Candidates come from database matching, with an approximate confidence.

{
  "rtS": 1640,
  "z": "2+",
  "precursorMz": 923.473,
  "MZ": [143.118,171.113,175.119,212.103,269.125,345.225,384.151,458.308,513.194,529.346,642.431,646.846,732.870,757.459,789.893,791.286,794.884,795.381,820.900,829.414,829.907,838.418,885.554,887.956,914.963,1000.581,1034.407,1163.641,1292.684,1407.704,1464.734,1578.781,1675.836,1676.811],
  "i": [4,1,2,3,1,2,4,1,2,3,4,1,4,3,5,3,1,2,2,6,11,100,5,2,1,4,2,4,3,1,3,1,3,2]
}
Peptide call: AVPNGDEYDKDIALGIR, 0.99
Calculated mass: 1844.9268 Da
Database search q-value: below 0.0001
Protein match: Peptidase S8 and S53 subtilisin kexin sedolisin (Celly_1303, F0RH90)
Position in protein: 324-340
Protein's organism: Cellulophaga lytica
Fragment matches: 143.118 a2 | 171.113 b2 | 175.119 y1 | 212.103 int PN | 269.125 int PNG | 345.225 y3 | 384.151 int PNGD | 458.308 y4 | 513.194 int PNGDE | 529.346 y5 | 642.431 y6 | 646.846 y11++ | 732.870 y13++ | 757.459 y7 | 789.893 y14++ | 829.414 y15-H2O++ | 829.907 y15-NH3++ | 838.418 y15++ | 885.554 y8 | 887.956 y16++ | 914.963 precursor-NH3++ | 1000.581 y9 | 1163.641 y10 | 1292.684 y11 | 1407.704 y12 | 1464.734 y13 | 1578.781 y14 | 1675.836 y15

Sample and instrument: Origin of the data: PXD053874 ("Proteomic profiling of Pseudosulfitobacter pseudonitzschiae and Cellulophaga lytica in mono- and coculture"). Organisms in this study: Cellulophaga lytica and Pseudosulfitobacter pseudonitzschiae. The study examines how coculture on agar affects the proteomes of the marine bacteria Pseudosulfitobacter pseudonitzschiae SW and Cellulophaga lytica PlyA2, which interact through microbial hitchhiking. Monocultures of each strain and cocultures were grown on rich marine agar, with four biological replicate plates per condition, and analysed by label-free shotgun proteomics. Sample details: material: cells from agar colonies; medium: RMAR agar (1.2% agar). Protease used: trypsin. Fragmentation: HCD; instrument: Orbitrap Exploris 480.